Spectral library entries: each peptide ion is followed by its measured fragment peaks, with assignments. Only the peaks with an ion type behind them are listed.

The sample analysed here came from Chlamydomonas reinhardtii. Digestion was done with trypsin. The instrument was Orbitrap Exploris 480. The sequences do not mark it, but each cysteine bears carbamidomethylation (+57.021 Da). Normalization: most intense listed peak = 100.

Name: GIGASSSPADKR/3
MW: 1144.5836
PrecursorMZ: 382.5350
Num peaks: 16
143.118 100 a2
158.093 8 y1-NH3
171.114 12 b2
175.120 36 y1
198.088 7 int. GAS-H2O
216.098 6 int. GAS
228.135 8 b3
293.670 13 y5²⁺
303.214 34 y2
337.186 9 y6²⁺
479.240 7 y10-H2O²⁺
489.279 9 y4
586.332 41 y5
673.364 18 y6
760.398 18 y7
847.431 9 y8
ID confidence: 0.99

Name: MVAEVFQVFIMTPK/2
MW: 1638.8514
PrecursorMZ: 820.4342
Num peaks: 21
203.122 100 a2
231.117 54 b2
244.166 27 y2
284.142 9 b3-H2O
300.156 25 int. VAE
302.154 31 b3
345.213 22 y3
375.201 12 int. VFQ
403.202 9 a4
431.196 37 b4
458.244 10 y4-H2O
476.253 14 y4
530.266 9 b5
589.340 15 y5
736.407 34 y6
835.479 26 y7
963.541 27 y8
1110.605 79 y9
1209.670 31 y10
1338.713 19 y11
1409.752 44 y12
ID confidence: 0.99